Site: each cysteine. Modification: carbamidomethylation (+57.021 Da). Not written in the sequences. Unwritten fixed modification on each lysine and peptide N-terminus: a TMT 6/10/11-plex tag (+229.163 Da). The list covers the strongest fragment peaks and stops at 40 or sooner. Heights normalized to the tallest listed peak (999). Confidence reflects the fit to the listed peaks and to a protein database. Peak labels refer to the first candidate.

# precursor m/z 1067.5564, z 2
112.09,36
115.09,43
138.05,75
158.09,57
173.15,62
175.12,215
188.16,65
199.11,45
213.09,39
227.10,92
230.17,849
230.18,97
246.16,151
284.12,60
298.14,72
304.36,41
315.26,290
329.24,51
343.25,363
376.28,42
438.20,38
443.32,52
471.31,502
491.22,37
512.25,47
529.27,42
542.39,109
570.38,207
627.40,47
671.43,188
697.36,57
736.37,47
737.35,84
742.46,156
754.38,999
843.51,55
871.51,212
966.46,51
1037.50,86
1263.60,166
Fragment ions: y1 +R at 175.12, y2 +A at 246.16, y5 +GPE at 529.27, y7 +PA at 697.36, y8 +G at 754.38, y10 +PD at 966.46, y11 +A at 1037.50, y13 +PE at 1263.60, b1 +I at 343.25, b2 +Q at 471.31, b3 +V at 570.38, b4 +T at 671.43, b5 +A at 742.46, b6 +E at 871.51, y1-NH3 at 158.09, y5-NH3 at 512.25, y8-H2O at 736.37, y8-NH3 at 737.35, a1 at 315.26, a2 at 443.32, a3 at 542.39, a6 at 843.51, int EP-CO at 199.11, int PD at 213.09, int EP at 227.10, int APD at 284.12, int AEP at 298.14, int PDGPA at 438.20, immonium R-NH3 at 112.09, tag ion at 230.17
Candidate: IQVTAEPEAPDGPAGPEAR
Estimated confidence: almost certain, 99%
Runners-up: none close
Error: +3.6 ppm; Explained intensity: 91%; Cleavages seen: 13 of 18; Order not fixed by the main ion series: P7-E8, P10-D11, P13-A14, G15-E17

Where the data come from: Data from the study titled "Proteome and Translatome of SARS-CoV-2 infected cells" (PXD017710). The sample was sourced from Homo sapiens. Recorded for this sample: run type: fraction series; material: cells; fraction: 1. The protease here was trypsin. The mass spectrometer used was Q Exactive HF, with HCD as the fragmentation method.